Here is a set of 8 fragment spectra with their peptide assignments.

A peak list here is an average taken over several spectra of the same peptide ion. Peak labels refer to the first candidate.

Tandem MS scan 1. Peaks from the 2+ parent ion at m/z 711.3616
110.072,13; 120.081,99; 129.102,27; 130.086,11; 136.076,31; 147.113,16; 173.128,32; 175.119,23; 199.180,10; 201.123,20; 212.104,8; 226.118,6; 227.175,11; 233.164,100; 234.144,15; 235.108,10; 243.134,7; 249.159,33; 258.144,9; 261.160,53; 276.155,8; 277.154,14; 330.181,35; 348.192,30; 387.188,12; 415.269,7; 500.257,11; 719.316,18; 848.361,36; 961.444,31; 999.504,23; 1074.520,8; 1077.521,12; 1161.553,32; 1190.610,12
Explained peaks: y(1) 147.113, y(2) 276.155, y(6) 719.316, y(7) 848.361, y(8) 961.444, y(9) 1074.520, y(10) 1161.553, b(2) 261.160, b(3) 348.192, y(1)-H2O 129.102, y(1)-NH3 130.086, y(2)-H2O 258.144, y(3)-H2O 387.188, b(3)-H2O 330.181, b(9)-H2O 999.504, a(2) 233.164, int(SL-CO) 173.128, int(LL-CO) 199.180, int(SL) 201.123, int(LL) 227.175, int(FS) 235.108, int(LE) 243.134, immonium F 120.081
Candidates, best first:
- IFSLLENAEEEK (99%)
Monoisotopic mass: 1420.7086 Da | Backbone bonds with an ion: 7 of 11

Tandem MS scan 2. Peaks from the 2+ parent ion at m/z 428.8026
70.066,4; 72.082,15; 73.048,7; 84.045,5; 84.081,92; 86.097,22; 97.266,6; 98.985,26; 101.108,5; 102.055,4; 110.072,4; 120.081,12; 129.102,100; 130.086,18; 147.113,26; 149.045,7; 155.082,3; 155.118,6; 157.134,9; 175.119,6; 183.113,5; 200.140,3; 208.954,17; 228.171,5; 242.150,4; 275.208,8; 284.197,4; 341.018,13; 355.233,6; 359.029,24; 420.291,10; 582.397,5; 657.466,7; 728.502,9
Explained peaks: y(1) 147.113, y(2) 275.208, y(6) 657.466, y(7) 728.502, b(2) 200.140, b(6) 582.397, y(1)-H2O 129.102, y(1)-NH3 130.086, b(2)-NH3 183.113, a(1) 101.108, precursor-NH3++ 420.291, int(AAV) 242.150, int(AVL) 284.197, int(AAVL) 355.233, immonium V 72.082, immonium K-NH3 84.081, immonium L/I 86.097
Candidates, best first:
- KAAVLVKK (99%)
Monoisotopic mass: 855.5906 Da | Backbone bonds with an ion: 4 of 7

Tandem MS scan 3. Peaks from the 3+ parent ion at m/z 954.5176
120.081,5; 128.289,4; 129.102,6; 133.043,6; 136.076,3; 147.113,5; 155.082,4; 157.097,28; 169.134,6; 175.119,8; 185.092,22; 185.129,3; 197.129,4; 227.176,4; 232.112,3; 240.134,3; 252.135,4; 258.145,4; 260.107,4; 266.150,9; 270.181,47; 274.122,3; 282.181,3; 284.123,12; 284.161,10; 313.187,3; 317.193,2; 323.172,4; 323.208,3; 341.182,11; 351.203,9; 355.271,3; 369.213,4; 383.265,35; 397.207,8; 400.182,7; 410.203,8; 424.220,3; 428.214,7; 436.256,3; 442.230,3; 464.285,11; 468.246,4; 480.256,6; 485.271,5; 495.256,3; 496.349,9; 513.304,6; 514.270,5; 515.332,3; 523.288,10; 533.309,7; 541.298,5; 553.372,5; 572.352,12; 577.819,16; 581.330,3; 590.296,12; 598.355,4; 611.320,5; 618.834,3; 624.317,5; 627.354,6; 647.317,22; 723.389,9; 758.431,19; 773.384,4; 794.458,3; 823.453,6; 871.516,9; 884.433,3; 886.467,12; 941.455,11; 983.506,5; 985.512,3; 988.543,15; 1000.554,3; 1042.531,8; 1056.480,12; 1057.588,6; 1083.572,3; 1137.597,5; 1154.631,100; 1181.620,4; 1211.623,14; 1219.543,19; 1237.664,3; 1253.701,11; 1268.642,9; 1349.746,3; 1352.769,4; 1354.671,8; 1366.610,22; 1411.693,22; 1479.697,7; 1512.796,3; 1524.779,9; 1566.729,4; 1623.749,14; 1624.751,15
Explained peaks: y(1) 175.119, y(5) 515.332, y(6) 572.352, y(7) 758.431, y(8) 871.516, y(8)++ 436.256, y(9) 1000.554, y(10) 1057.588, y(11) 1154.631, y(11)++ 577.819, y(12) 1253.701, y(12)++ 627.354, y(13) 1352.769, y(14) 1512.796, y(19)++ 988.543, b(2) 185.129, b(5) 442.230, b(9) 886.467, b(12) 1137.597, b(14) 1349.746, y(12)-NH3++ 618.834, b(5)-H2O 424.220, b(6)-H2O 495.256, int(PPG) 252.135, int(GVL) 270.181, int(ALP) 282.181, int(PGE) 284.123, int(PPGV) 351.203, int(PGEI) 397.207, int(PPGVL) 464.285, int(PYPPGV) 611.320, int(PPGVLC[Carbamidomethyl]) 624.317, immonium C(cam) 133.043, immonium Y 136.076
Candidates, best first:
- IAAEGALPYPPGVLC[Carbamidomethyl]VVPGEIWGGAVLR (99%)
Monoisotopic mass: 2860.5310 Da | Backbone bonds with an ion: 15 of 27

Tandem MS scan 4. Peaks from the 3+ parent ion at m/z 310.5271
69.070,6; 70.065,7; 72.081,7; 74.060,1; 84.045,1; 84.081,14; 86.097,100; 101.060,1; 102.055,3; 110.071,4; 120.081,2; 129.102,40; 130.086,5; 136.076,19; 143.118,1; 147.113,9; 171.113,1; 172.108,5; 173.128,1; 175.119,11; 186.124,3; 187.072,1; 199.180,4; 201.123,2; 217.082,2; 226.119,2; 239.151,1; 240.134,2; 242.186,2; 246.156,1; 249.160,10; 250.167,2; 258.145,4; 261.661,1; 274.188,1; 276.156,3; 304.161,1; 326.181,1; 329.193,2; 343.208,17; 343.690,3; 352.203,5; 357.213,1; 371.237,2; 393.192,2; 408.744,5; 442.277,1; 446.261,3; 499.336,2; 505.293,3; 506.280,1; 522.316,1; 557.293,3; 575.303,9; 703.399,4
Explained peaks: y(1) 147.113, y(1)++ 74.060, y(2) 276.156, y(4) 446.261, y(5) 575.303, y(6) 703.399, y(6)++ 352.203, y(7)++ 408.744, y(1)-H2O 129.102, y(1)-NH3 130.086, y(2)-H2O 258.145, y(5)-H2O 557.293, y(6)-NH3++ 343.690, a(2) 199.180, int(GI-CO) 143.118, int(GI) 171.113, int(EG) 187.072, int(LK) 242.186, immonium E-H2O 84.045, immonium K-NH3 84.081, immonium L/I 86.097, immonium E 102.055
Candidates, best first:
- ILKEGIEK (99%)
Monoisotopic mass: 928.5593 Da | Backbone bonds with an ion: 6 of 7

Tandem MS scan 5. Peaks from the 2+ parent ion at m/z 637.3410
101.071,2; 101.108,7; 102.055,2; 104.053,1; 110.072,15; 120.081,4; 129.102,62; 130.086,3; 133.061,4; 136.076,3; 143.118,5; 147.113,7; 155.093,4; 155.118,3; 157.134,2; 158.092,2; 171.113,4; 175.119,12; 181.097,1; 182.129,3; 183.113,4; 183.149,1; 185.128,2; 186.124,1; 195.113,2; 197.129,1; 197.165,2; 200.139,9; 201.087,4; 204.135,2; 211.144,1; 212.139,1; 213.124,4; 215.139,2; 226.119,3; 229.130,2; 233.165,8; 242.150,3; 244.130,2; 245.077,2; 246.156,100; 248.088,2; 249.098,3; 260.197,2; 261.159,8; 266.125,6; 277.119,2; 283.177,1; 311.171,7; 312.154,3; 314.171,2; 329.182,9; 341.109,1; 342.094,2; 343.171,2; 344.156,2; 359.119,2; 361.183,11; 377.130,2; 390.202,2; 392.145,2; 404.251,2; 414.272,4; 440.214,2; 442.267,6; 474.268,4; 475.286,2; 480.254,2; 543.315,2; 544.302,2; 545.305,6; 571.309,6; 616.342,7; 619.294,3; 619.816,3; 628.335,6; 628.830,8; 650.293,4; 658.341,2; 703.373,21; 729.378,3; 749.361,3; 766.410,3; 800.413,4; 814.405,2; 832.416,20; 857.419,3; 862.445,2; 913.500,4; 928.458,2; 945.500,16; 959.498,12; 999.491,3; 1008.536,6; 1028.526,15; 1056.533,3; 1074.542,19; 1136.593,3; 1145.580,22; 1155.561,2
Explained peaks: y(1) 175.119, y(2) 246.156, y(3) 361.183, y(4) 474.268, y(5) 545.305, y(6) 616.342, y(7) 703.373, y(8) 832.416, y(9) 945.500, y(10) 1074.542, y(11) 1145.580, b(2) 200.139, b(3) 329.182, b(4) 442.267, b(5) 571.309, b(6) 658.341, b(7) 729.378, b(8) 800.413, b(9) 913.500, b(10) 1028.526, y(1)-NH3 158.092, y(2)-NH3 229.130, y(3)-H2O 343.171, y(3)-NH3 344.156, y(8)-H2O 814.405, y(10)-H2O 1056.533, b(2)-H2O 182.129, b(2)-NH3 183.113, b(3)-H2O 311.171, b(3)-NH3 312.154, a(1) 101.108, a(4) 414.272, a(5) 543.315, precursor-H2O++ 628.335, precursor-NH3++ 628.830, int(AL-CO) 157.134, int(AL) 185.128, int(AE) 201.087, int(AEL) 314.171, immonium E 102.055
Candidates, best first:
- KAELESAALN[Deamidated]AR (99%)
Monoisotopic mass: 1272.6674 Da | Backbone bonds with an ion: 11 of 11

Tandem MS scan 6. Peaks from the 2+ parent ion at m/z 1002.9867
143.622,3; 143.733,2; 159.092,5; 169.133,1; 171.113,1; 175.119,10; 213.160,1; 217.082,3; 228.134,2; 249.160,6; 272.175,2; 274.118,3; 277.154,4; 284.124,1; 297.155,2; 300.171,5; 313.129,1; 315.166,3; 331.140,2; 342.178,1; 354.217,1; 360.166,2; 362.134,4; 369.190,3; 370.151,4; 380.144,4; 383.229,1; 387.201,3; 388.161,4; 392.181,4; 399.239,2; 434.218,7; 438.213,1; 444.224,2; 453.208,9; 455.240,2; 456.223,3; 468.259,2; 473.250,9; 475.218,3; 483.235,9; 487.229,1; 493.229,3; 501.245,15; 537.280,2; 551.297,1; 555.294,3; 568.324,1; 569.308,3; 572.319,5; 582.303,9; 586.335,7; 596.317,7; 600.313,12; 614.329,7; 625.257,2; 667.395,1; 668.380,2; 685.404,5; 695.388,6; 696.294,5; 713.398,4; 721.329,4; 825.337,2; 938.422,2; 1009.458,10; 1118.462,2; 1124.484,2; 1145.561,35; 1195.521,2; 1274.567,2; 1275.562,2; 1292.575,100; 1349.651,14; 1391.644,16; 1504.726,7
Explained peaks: y(1) 175.119, y(3) 453.208, y(5) 625.257, y(6) 696.294, y(7) 825.337, y(8) 938.422, y(9) 1009.458, y(10) 1124.484, y(11) 1195.521, y(12) 1292.575, y(13) 1391.644, y(14) 1504.726, b(2) 171.113, b(3) 228.134, b(4) 315.166, b(5) 501.245, b(6) 614.329, b(7) 713.398, y(12)-H2O 1274.567, b(4)-H2O 297.155, b(5)-H2O 483.235, b(6)-H2O 596.317, b(7)-H2O 695.388, a(5) 473.250, a(6) 586.335, a(7) 685.404, int(LV) 213.160, int(WL-CO) 272.175, int(SW) 274.118, int(PAD) 284.124, int(WL) 300.171, int(GSW-H2O) 313.129, int(GSW) 331.140, int(SWL-H2O) 369.190, int(SWL) 387.201, int(GGSW) 388.161, int(WLV) 399.239, int(GSWL) 444.224, immonium W 159.092, y(12)-H2O isotope 1275.562
Candidates, best first:
- IGGSWLVPADALEAGDYDR (99%)
Monoisotopic mass: 2003.9589 Da | Backbone bonds with an ion: 15 of 18

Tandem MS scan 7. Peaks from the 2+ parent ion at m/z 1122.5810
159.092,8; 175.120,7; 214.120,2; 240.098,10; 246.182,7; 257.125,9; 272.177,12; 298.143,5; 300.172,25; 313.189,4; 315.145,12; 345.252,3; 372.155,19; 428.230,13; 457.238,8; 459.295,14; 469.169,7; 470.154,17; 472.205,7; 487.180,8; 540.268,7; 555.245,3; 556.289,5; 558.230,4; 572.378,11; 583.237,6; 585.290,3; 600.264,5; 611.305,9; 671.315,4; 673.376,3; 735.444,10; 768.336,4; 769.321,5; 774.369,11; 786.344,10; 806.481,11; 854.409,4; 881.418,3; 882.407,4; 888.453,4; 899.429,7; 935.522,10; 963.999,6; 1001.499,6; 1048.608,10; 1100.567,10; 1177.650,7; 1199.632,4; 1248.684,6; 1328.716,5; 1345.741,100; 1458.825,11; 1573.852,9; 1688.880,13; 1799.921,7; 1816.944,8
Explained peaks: y(2) 246.182, y(3) 345.252, y(4) 459.295, y(5) 572.378, y(6) 735.444, y(7) 806.481, y(8) 935.522, y(9) 1048.608, y(10) 1177.650, y(11) 1248.684, y(12) 1345.741, y(12)++ 673.376, y(13) 1458.825, y(14) 1573.852, y(15) 1688.880, y(16) 1816.944, b(2) 300.172, b(3) 428.230, b(4) 556.289, b(5) 671.315, b(6) 786.344, b(7) 899.429, y(12)-NH3 1328.716, y(16)-NH3 1799.921, y(17)-H2O++ 963.999, b(6)-H2O 768.336, b(6)-NH3 769.321, b(7)-H2O 881.418, b(7)-NH3 882.407, a(2) 272.177, int(NV) 214.120, int(QQ) 257.125, int(PAE) 298.143, int(NVV) 313.189, int(WQ) 315.145, int(QQD) 372.155, int(QDDL) 472.205, int(QQDD) 487.180, int(PAELE) 540.268, int(WQQD) 558.230, int(PAELEA) 611.305, immonium W 159.092
Candidates, best first:
- IWQQDDLPAELEAYINVVK (99%)
Monoisotopic mass: 2243.1474 Da | Backbone bonds with an ion: 16 of 18

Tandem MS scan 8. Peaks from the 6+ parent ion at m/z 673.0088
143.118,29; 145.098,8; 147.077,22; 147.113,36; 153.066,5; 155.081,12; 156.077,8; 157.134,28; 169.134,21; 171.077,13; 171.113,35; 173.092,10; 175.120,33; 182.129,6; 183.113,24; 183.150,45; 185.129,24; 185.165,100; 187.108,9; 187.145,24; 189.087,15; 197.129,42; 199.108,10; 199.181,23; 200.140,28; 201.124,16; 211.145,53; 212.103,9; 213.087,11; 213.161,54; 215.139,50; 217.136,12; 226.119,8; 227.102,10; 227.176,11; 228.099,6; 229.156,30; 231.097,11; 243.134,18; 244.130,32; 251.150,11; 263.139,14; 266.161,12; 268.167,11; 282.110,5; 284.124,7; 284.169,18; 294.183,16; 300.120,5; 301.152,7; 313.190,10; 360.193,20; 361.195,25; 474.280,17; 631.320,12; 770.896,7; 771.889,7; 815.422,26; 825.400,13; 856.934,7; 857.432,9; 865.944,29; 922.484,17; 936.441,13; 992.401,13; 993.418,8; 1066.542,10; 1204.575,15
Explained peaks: y(1) 147.113, y(2) 284.169, y(5) 631.320, y(7) 825.400, y(9) 1066.542, y(14)++ 815.422, y(15)++ 865.944, y(16)++ 922.484, b(2) 213.161, b(11) 1204.575, y(2)-H2O 266.161, y(8)-NH3 936.441, y(13)-H2O++ 770.896, y(15)-H2O++ 856.934, y(15)-NH3++ 857.432, a(2) 185.165, int(TAQ) 301.152, int(AQI) 313.190, int(FGR) 361.195
Candidates, best first:
- IVSEFGRDANDTGSTEVQVALLTAQINHLQGHFAEHK (90%)
Monoisotopic mass: 4032.0090 Da | Backbone bonds with an ion: 10 of 36

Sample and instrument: Source organism: Escherichia coli. Fragmentation type: HCD.